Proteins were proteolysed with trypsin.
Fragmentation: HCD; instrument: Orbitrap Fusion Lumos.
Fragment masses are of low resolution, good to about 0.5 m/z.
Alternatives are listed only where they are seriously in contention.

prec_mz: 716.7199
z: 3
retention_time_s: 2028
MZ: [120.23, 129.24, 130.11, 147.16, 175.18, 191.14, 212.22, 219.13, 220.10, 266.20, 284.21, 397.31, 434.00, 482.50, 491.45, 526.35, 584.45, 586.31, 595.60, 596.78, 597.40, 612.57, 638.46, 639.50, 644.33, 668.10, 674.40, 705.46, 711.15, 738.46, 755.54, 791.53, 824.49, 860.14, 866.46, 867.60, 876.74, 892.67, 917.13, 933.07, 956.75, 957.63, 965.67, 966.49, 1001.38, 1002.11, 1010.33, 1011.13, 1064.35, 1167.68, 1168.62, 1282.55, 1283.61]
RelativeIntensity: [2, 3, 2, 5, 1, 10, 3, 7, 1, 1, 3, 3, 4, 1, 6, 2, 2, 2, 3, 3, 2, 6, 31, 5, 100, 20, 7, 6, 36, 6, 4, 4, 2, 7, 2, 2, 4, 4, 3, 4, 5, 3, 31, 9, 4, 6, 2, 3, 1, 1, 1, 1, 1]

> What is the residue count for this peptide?
The peptide is 18 residues long.

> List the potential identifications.
FAPNHTKELEDKVIELHK
Match probability: 0.99

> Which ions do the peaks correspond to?
147.16 is y1, 191.14 is a2, 219.13 is b2, 284.21 is y2, 397.31 is y3, 434.00 is y7^2+, 491.45 is y8^2+, 526.35 is y4, 612.57 is y10^2+, 644.33 is y16^3+, 711.15 is p-H2O^3+, 738.46 is y6, 755.54 is b13^2+, 791.53 is y13^2+, 860.14 is y14^2+, 876.74 is b15^2+, 917.13 is y15^2+, 933.07 is b16^2+, 965.67 is y16^2+, 1167.68 is b10, 1168.62 is b10 M+1

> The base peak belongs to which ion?
m/z 644.33 represents y16^3+, namely the last 16 residues (PNHTKELEDKVIELHK), charge 3+.